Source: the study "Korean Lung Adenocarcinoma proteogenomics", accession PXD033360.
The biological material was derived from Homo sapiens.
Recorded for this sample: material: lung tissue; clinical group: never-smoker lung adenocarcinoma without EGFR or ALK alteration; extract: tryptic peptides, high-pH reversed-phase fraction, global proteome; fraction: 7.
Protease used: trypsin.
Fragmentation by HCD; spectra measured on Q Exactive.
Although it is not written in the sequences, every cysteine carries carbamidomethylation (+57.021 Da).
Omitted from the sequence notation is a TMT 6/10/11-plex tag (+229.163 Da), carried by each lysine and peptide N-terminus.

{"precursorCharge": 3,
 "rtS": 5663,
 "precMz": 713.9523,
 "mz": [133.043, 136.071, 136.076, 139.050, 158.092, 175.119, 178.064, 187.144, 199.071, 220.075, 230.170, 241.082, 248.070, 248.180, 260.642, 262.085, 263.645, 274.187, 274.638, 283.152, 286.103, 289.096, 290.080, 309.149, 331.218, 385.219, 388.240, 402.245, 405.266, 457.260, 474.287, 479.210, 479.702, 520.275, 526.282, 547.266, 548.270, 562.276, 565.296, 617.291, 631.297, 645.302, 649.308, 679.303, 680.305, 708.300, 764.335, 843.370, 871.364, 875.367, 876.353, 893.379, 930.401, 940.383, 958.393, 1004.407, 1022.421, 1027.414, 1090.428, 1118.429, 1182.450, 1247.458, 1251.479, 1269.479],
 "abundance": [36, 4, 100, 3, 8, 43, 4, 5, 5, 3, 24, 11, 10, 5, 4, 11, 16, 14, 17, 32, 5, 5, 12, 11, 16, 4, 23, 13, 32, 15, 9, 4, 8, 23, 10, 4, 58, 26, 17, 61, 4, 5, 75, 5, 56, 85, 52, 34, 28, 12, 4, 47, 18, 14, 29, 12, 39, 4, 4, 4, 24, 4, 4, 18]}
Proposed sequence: TGCCYSCEEDSCQVR (confident, 99%)
Mods: only the fixed ones
Theoretical neutral mass: 2138.8329 Da
Share of listed intensity explained: 77%
Bond coverage: 14 of 14
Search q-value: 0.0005
From protein: Mucin-5B (MUC5B, Q9HC84)
Fragment matches: Imm-C(cam) 133.043, Imm-Y 136.076, y1-NH3 158.092, y1 175.119, SC-CO internal 220.075, intact tag 230.170, SC internal 248.070, CE-CO internal 262.085, y2 274.187, CQ internal 289.096, CE internal 290.080, b1 331.218, y3-NH3 385.219, b2 388.240, y3 402.245, a3 520.275, b3 548.270, y4 562.276, y5-H2O 631.297, y5 649.308, a4 680.305, b4 708.300, y6 764.335, a5 843.370, b5 871.364, y7-H2O 875.367, y7-NH3 876.353, y7 893.379, a6 930.401, b6-H2O 940.383, b6 958.393, y8-H2O 1004.407, y8 1022.421, a7 1090.428, b7 1118.429, y9 1182.450, b8 1247.458, y10-H2O 1251.479, y10 1269.479